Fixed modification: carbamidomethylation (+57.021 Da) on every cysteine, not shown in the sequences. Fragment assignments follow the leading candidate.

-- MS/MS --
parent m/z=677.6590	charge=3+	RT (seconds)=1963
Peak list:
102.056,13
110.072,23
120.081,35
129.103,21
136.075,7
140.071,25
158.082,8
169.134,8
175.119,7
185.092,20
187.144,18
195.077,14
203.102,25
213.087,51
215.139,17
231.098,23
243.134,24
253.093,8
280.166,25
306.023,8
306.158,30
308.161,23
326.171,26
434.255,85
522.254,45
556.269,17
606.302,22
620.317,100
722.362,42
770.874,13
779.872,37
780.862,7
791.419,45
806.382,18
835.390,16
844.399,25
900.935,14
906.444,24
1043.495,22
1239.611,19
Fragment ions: y3 +MRK at 434.255 | y5 +GD at 606.302 | y7 +GK at 791.419 | y8 +D at 906.444 | y9 +H at 1043.495 | y9++ at 522.254 | y11 +PV at 1239.611 | y11++ at 620.317 | y13++ +GF at 722.362 | y14++ +D at 779.872 | y15++ +E at 844.399 | y16++ +L at 900.935 | b2 +ET at 231.098 | y1-H2O at 129.103 | y14-H2O++ at 770.874 | y15-H2O++ at 835.390 | b2-H2O at 213.087 | b3-H2O at 326.171 | a1 at 102.056 | a2 at 203.102 | internal-TL-CO at 187.144 | internal-TL at 215.139 | internal-LE at 243.134 | internal-HD at 253.093 | immonium H at 110.072 | immonium F at 120.081
Likeliest peptide: ETLEDGFPVHDGKGDMRK
Certainty: 0.99
Modifications: none
Mass error: +1.2 ppm
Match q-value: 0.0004
Species: Homo sapiens
Precursor neutral mass: 2029.955 Da
Residues the ladder does not order: E1-T2, G6-F7, P8-V9, G12-K13, G14-D15, M16-K18

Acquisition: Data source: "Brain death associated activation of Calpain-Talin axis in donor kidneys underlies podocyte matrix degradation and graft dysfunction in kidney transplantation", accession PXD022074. In terms of species, the sample is from Homo sapiens. Conditions of this sample: run type: fraction series; material: kidney cortex biopsy, pooled; fraction: gel slice 16. Proteins were proteolysed with trypsin. Spectra were acquired on Q Exactive HF.